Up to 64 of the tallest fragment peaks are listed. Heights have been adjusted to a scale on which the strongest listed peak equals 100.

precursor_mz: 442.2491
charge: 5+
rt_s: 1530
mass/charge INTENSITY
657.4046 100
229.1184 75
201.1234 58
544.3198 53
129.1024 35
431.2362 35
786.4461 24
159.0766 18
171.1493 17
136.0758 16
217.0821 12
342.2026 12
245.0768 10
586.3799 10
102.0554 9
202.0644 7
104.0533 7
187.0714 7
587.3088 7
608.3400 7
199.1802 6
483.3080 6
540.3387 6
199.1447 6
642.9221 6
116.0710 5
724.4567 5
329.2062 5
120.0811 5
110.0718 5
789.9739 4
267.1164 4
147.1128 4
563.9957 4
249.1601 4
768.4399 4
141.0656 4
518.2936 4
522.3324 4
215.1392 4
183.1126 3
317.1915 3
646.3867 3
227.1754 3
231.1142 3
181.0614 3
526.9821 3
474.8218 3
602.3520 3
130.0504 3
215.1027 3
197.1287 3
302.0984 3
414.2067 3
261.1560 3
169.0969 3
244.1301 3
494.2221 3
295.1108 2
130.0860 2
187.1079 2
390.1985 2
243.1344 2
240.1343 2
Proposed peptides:
1. VVDADEMYLKGKLVKKEGGK	99%
Mods: none; Chemical formula: C98H167N25O30S; Calculated mass: 2206.2031 Da; Stretches of unproven order: D3-A4, D5-E6, G11-L13
Assignments:
102.0554	E immonium
104.0533	M immonium
129.1024	y1-H2O
130.0860	y1-NH3
136.0758	Y immonium
147.1128	y1
171.1493	a2
187.1079	y2-NH3
199.1447	b2
244.1301	y3-NH3
249.1601	y7³⁺
261.1560	y3
390.1985	y4
483.3080	y13³⁺
518.2936	y5
522.3324	y10²⁺
526.9821	y14³⁺
586.3799	y11²⁺
608.3400	y16³⁺
642.9221	y12²⁺
646.3867	y6
724.4567	y13²⁺
789.9739	y14²⁺

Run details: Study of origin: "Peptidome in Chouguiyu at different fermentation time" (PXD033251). Sample origin: Siniperca chuatsi. The sample: material: fermented fish (Chouguiyu); treatment: spontaneous fermentation; time: 8 days fermentation; extract: peptide extract (0.01 M HCl, ethanol deproteinised). Digestion: none; peptides measured without protease treatment. Spectra from Q Exactive HF, fragmentation method HCD.